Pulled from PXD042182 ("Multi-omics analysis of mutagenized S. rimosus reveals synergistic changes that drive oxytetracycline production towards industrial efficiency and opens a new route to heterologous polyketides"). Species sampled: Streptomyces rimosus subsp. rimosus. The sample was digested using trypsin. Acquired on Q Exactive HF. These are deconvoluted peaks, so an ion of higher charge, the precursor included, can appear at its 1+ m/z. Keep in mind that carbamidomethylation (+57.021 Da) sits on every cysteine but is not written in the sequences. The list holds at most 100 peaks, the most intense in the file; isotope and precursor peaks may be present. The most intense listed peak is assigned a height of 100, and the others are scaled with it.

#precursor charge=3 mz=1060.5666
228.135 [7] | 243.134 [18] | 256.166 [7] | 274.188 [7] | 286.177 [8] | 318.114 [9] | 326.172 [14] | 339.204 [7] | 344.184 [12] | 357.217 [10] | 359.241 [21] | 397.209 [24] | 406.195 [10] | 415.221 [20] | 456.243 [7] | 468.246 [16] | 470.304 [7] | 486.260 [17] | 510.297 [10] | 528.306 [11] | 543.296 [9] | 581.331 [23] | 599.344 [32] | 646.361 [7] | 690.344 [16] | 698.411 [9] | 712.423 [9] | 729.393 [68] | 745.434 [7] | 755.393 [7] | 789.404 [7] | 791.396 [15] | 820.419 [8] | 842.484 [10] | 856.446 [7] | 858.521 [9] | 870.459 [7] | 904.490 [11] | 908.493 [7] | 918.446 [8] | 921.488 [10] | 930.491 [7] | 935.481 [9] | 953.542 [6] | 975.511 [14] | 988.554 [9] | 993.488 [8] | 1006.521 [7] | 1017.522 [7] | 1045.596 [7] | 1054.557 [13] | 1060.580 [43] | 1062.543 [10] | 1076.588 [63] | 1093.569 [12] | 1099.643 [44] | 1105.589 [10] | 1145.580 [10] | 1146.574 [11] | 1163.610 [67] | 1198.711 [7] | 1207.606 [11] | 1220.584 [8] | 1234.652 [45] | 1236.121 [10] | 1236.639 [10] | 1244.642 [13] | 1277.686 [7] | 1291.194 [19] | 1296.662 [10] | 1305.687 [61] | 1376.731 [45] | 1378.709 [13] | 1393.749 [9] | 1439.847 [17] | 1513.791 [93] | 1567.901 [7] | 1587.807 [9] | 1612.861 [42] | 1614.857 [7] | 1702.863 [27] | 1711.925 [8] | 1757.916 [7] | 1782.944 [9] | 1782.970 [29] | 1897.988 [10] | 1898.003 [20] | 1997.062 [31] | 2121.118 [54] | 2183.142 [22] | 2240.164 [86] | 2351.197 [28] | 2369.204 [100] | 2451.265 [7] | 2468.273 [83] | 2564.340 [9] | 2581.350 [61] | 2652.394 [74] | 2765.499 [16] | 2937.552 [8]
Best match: LETALALVEGWVDAVVHAAASPHLPSADALR
Estimated confidence: 99%
Mass error: +0.1 ppm
Share of listed intensity explained: 65%
Bonds covered: 23 of 30
Measured neutral mass: 3178.678 Da
Peak labels: y(3)+ at 359.24, y(7)+ at 729.39, y(8)+ at 842.48, y(10)+ at 1076.59, y(11)+ at 1163.61, y(12)+ at 1234.65, y(13)+ at 1305.69, y(14)+ at 1376.73, y(15)+ at 1513.79, y(16)+ at 1612.86, y(17)+ at 1711.93, y(18)+ at 1782.97, y(19)+ at 1897.99, y(20)+ at 1997.06, y(21)+ at 2183.14, y(22)+ at 2240.16, y(23)+ at 2369.20, y(24)+ at 2468.27, y(25)+ at 2581.35, y(25)++ at 1291.19, y(26)+ at 2652.39, y(27)+ at 2765.50, y(29)+ at 2937.55, b(2)+ at 243.13, b(3)+ at 344.18, b(4)+ at 415.22, b(5)+ at 528.31, b(6)+ at 599.34, b(7)+ at 712.42, y(11)-NH3+ at 1146.57, y(23)-H2O+ at 2351.20, y(25)-NH3+ at 2564.34, b(3)-H2O+ at 326.17, b(4)-H2O+ at 397.21, b(5)-H2O+ at 510.30, b(6)-H2O+ at 581.33, precursor-H2O+++ at 1054.56, ALA internal at 256.17, TAL internal at 286.18, TALA internal at 357.22